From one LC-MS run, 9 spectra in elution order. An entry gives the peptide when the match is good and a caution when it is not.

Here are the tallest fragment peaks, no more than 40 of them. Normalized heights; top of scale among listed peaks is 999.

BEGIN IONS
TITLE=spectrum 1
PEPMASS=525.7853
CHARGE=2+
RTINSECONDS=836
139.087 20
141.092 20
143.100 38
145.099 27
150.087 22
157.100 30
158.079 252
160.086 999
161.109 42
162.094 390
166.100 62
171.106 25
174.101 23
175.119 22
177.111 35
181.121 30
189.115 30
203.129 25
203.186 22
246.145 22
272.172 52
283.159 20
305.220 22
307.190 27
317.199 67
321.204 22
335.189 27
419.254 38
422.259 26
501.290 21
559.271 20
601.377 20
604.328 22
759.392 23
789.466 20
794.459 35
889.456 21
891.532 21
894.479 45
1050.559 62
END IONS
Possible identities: unidentified

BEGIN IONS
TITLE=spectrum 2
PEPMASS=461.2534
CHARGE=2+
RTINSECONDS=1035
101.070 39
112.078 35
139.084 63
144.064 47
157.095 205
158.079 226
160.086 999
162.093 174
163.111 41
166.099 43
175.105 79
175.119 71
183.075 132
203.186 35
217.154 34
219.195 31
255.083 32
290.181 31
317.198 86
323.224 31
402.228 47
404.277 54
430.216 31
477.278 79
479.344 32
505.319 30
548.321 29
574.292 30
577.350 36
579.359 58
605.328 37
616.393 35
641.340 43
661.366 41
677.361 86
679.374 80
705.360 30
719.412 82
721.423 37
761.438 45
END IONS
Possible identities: no reliable match

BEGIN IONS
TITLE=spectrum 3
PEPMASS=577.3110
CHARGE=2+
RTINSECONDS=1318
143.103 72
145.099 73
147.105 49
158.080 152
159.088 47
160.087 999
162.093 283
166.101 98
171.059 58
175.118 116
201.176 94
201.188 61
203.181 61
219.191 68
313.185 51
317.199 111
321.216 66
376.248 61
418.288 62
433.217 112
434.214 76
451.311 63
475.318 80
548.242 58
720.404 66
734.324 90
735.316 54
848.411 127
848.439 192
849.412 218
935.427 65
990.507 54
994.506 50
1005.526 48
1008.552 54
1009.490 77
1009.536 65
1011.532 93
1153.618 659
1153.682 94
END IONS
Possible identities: none found

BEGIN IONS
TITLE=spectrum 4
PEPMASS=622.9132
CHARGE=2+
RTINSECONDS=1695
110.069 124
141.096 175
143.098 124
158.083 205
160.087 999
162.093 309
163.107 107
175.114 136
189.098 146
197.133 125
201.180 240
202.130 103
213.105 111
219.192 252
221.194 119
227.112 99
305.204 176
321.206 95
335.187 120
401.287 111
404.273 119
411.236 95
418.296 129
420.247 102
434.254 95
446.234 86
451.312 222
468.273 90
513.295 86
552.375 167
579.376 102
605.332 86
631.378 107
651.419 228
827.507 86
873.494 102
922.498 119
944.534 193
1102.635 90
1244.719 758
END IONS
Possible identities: none found

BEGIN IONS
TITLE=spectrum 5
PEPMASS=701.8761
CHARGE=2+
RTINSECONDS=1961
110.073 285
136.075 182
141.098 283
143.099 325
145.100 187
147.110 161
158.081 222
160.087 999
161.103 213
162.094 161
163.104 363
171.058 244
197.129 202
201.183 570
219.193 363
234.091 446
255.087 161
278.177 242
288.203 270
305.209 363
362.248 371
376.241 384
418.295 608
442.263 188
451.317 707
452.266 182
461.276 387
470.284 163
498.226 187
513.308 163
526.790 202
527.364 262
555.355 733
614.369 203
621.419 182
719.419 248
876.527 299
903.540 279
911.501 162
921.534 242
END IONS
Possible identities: unknown

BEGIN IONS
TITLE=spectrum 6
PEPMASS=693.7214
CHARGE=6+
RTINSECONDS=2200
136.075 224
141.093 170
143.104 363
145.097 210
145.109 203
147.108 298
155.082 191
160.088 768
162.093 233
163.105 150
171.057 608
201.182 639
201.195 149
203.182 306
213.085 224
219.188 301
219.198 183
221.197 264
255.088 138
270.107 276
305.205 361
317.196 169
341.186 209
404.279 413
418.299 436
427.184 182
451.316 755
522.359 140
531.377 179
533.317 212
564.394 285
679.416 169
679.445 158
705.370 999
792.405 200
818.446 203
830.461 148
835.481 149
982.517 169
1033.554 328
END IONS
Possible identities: unidentified

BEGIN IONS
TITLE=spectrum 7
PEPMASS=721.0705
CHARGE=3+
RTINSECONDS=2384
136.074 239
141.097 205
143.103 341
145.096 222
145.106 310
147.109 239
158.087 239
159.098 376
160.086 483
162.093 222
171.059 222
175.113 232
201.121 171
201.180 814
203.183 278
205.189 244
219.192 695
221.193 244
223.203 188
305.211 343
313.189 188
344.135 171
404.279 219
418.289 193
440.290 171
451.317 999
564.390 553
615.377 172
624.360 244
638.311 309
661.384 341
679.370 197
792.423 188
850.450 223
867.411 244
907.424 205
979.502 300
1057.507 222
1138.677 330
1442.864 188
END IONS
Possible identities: no peptide assigned

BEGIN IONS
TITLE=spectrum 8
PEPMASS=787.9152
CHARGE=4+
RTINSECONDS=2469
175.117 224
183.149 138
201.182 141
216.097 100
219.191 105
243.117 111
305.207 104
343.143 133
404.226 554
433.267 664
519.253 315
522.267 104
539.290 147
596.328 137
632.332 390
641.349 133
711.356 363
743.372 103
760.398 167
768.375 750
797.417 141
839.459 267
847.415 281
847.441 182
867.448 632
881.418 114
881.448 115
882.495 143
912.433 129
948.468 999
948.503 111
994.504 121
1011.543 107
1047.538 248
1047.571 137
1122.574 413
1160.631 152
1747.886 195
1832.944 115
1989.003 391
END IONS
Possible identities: unknown

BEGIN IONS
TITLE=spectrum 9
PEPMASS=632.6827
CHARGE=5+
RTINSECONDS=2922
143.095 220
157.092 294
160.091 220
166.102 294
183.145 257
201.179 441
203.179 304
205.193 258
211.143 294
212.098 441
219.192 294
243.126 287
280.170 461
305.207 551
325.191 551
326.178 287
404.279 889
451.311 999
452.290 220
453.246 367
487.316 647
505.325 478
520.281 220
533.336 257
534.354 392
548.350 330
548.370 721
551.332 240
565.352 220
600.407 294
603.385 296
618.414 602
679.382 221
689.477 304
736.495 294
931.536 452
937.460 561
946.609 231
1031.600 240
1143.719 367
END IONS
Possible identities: no confident match

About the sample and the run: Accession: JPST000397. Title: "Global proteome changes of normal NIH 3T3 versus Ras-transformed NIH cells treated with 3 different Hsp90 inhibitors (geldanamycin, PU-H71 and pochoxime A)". Taxonomy: Mus musculus. Experimental condition: material: cultured fibroblast cells; time: 24 h treatment; medium: DMEM with 10% fetal bovine serum; mixed in run: normal NIH-3T3 and Ras-transformed NIH-3T3 cells treated with vehicle (DMSO), geldanamycin, PU-H71 or pochoxime A. Digestion protease: trypsin. Acquisition instrument: TripleTOF 5600.